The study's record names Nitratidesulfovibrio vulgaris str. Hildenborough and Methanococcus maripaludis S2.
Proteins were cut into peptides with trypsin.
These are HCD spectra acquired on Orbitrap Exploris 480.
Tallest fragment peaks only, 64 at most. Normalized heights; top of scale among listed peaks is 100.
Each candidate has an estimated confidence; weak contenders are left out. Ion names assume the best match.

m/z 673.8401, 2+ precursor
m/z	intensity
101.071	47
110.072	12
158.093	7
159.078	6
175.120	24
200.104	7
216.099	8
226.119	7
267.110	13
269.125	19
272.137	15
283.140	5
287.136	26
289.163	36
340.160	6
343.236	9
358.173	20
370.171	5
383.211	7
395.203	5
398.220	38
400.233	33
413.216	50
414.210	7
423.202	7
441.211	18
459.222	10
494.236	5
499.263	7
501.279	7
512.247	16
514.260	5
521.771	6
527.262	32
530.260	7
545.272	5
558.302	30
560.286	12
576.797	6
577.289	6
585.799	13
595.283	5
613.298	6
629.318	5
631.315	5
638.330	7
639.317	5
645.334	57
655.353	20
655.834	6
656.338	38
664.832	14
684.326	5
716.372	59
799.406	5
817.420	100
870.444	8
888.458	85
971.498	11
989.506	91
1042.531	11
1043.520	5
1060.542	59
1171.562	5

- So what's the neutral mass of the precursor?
  1345.666 Da [(m/z − 1.00728) × 2].

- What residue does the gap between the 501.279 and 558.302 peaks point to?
  It works out to 57.023, which fits glycine (G) (residue mass 57.021).

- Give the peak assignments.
  y1 (175.120), y3 (400.233), y4 (501.279), y5 (558.302), y6 (645.334), y7 (716.372), y8 (817.420), y9 (888.458), y10 (989.506), y11 (1060.542), b2 (159.078), b3 (287.136), b4 (358.173), b5 (459.222), b6 (530.260), y1-NH3 (158.093), y8-H2O (799.406), y9-H2O (870.444), y10-H2O (971.498), y11-H2O (1042.531), y11-NH3 (1043.520), y11-H2O(2+) (521.771), y12-H2O(2+) (585.799), y13-H2O(2+) (629.318), b3-H2O (269.125), b4-H2O (340.160), b5-H2O (441.211), b6-H2O (512.247), b7-H2O (613.298), precursor-H2O(2+) (664.832), int QA (200.104), int SQ (216.099), int PQ (226.119), Q immonium (101.071)

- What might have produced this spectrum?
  {"ASQATATASGTPQR": "almost certain, 99%"}

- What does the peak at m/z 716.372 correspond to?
  m/z 716.372 is assigned as y7, that is, the last 7 residues (ASGTPQR), charge 1+.

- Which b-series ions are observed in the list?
  b2, b3, b4, b5 and b6.